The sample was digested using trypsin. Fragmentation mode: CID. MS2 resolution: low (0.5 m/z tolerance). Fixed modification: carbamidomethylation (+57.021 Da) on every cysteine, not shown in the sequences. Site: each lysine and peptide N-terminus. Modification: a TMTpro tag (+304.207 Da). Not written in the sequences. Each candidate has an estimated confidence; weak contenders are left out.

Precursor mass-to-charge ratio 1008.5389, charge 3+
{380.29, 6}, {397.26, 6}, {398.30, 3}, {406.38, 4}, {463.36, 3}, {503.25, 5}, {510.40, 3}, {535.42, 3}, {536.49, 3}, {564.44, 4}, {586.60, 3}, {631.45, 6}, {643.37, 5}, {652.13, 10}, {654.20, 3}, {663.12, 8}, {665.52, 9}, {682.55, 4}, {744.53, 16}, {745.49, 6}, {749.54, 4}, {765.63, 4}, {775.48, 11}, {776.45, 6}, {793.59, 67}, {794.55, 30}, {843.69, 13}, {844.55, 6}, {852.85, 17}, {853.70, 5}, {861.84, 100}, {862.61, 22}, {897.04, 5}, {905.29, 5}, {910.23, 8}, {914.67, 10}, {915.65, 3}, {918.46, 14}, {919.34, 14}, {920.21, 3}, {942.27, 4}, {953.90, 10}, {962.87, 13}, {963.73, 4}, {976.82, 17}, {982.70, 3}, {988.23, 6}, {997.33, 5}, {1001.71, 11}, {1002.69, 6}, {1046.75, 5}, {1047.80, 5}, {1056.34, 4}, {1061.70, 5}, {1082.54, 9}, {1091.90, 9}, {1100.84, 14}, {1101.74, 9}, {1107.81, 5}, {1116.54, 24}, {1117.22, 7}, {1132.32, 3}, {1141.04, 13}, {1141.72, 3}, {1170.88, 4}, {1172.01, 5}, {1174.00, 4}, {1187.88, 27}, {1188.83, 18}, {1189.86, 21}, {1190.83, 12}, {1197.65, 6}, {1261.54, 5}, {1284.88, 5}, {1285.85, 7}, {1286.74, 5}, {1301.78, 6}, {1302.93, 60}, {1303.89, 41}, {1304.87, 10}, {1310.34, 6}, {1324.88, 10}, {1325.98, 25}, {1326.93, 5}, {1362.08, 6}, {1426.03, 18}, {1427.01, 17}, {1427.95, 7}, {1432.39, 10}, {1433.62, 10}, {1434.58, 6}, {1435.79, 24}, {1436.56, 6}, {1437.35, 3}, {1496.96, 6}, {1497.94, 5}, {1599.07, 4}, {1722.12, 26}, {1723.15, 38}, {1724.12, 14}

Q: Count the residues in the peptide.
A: 26 amino acid residues.

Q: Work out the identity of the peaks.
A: 631.45 is y(5), 744.53 is y(6), 843.69 is y(7), 914.67 is y(8), 1001.71 is y(9), 1100.84 is y(10), 1187.88 is y(11), 1324.88 is y(12), 663.12 is y(12)²⁺, 1426.03 is y(13), 1496.96 is y(14), 1722.12 is y(16), 861.84 is y(16)²⁺, 918.46 is y(17)²⁺, 1116.54 is y(21)²⁺, 406.38 is b(1), 564.44 is b(3), 665.52 is b(4), 793.59 is b(5), 1061.70 is b(8), 1189.86 is b(9), 1302.93 is b(10), 652.13 is b(10)²⁺, 1599.07 is b(13), 962.87 is b(16)²⁺, 1141.04 is b(20)²⁺, 1261.54 is b(22)²⁺, 1325.98 is b(23)²⁺, 852.85 is y(16)-H2O²⁺, 1284.88 is b(10)-H2O, 1285.85 is b(10)-NH3, 953.90 is b(16)-H2O²⁺, 765.63 is a(5), 745.49 is y(6) M+1, 794.55 is b(5) M+1, 844.55 is y(7) M+1, 915.65 is y(8) M+1, 1002.69 is y(9) M+1, 1101.74 is y(10) M+1, 1188.83 is y(11) M+1, 1190.83 is b(9) M+1, 1286.74 is b(10)-NH3 M+1, 1303.89 is b(10) M+1, 1427.01 is y(13) M+1, 1497.94 is y(14) M+1

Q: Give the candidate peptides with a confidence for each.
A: TGTTQPNGQIPQATHSVSAVLQEAQR (99%)

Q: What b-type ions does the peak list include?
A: b1, b3, b4, b5, b8, b9, b10, b13, b16, b20, b22 and b23.

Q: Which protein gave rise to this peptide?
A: Amyloid beta A4 precursor protein-binding family B member 1-interacting protein (APBB1IP, Q7Z5R6), residues 460 to 485.

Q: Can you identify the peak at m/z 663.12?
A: m/z 663.12 is assigned as y(12)²⁺, that is, the last 12 residues (HSVSAVLQEAQR), charge 2+.